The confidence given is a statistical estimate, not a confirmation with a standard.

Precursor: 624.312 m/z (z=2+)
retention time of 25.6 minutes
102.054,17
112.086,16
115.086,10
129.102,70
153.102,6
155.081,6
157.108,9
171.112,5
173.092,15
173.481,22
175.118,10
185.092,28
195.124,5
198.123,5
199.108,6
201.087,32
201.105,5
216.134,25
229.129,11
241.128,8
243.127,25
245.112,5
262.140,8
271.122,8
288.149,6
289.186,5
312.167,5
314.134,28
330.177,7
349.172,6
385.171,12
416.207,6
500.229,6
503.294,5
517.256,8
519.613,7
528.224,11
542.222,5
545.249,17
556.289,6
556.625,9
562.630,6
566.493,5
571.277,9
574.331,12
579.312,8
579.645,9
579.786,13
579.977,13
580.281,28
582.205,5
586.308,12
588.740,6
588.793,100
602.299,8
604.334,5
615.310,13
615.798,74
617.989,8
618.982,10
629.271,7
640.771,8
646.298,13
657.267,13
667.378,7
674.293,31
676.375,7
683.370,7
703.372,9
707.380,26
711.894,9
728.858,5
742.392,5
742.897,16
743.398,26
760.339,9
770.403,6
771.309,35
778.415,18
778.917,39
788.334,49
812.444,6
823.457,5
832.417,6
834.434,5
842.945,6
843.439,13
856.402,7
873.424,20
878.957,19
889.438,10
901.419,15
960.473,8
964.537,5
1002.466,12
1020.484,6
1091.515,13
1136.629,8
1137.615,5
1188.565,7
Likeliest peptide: RMQEENITRA (almost certain, 99%)
Modifications: none | Molecular formula: C49H86N18O18S | Explained intensity: 34% | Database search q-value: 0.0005 | From protein: DNA-directed RNA polymerases I, II, and III subunit RPABC1 (POLR2E, P19388) | Protein positions: 93-102 | Neutral mass: 1246.609 Da | Order not shown by the fragments: none
Marked peaks: imm E = 102.05, imm R-NH3 = 112.09, y2-NH3 = 229.13, b2-NH3 = 271.12, b2 = 288.15, y3-NH3 = 330.18, b3 = 416.21, a4 = 517.26, b4-NH3 = 528.22, b4 = 545.25, b9-NH3++ = 571.28, y5 = 574.33, b9++ = 579.79, p-H2O++ = 615.31, p-NH3++ = 615.80, a5 = 646.30, b5-NH3 = 657.27, b5 = 674.29, y6 = 703.37, a6 = 760.34, b6-NH3 = 771.31, b6 = 788.33, y7 = 832.42, a7 = 873.42, b7 = 901.42, y8 = 960.47, b8 = 1002.47, y9 = 1091.52

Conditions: Sample species: Homo sapiens. Sample details: run type: fraction series; strain: SK-N-MC expressing HLA-A*02:01; material: cells; health: Ewing sarcoma; treatment: interferon gamma; dose: 100 IU/mL; time: 24 h; extract: HLA class I peptides (bb7.2 immunoprecipitation); fraction: 10. These are peptides measured without any protease digest. For these measurements the instrument was Orbitrap Fusion and fragmentation was done by HCD.